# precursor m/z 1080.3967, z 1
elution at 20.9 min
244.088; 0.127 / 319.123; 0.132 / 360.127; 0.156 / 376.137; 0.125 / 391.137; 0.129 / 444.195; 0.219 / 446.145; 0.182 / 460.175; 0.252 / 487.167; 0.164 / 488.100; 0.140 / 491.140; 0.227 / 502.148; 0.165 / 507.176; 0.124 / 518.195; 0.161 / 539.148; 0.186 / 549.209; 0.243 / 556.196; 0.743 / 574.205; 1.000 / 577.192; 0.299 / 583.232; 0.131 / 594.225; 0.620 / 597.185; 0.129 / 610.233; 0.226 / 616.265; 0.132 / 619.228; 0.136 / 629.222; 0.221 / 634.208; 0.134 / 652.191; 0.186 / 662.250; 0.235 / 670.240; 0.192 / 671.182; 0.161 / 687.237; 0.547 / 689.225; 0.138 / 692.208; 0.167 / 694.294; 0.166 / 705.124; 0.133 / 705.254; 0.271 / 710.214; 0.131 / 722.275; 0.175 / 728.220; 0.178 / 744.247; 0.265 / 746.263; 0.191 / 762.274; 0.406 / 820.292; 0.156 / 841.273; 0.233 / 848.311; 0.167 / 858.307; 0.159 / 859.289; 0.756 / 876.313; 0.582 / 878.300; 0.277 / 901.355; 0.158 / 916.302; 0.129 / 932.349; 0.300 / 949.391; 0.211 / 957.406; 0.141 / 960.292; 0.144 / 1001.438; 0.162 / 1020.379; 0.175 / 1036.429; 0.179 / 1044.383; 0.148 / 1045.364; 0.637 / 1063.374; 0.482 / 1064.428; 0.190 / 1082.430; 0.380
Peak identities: b2 = 244.088; b4 = 487.167; y4 = 507.176; b5-H2O = 556.196; b5 = 574.205; y5-NH3 = 577.192; y5 = 594.225; b6-H2O = 687.237; b6 = 705.254; y6 = 722.275; b7-H2O = 744.247; b7 = 762.274; y7-NH3 = 820.292; a8 = 848.311; b8-H2O = 858.307; b8-NH3 = 859.289; b8 = 876.313; prec-NH3 = 1063.374
Proposed peptides:
1) NEDQSMGNW (99%)
Modified residues: none
Chemical formula: C43H61N13O18S
Calculated monoisotopic mass: 1079.3978 Da
Matched intensity: 45%
Backbone bonds with an ion: 7 of 8
Organism: Homo sapiens
Order not shown by the fragments: N1-E2

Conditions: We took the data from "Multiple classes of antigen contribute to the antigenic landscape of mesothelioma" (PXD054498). Sample: Homo sapiens. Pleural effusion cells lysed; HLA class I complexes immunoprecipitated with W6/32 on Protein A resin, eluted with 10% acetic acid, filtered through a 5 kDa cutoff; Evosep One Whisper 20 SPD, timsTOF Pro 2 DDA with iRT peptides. Experimental condition: material: pleural effusion cells; clinical group: epithelioid malignant pleural mesothelioma; extract: HLA class I peptides (W6/32 immunoprecipitation). Sample preparation did not include digestion with a protease. Acquisition instrument: Bruker Daltonics timsTOF series.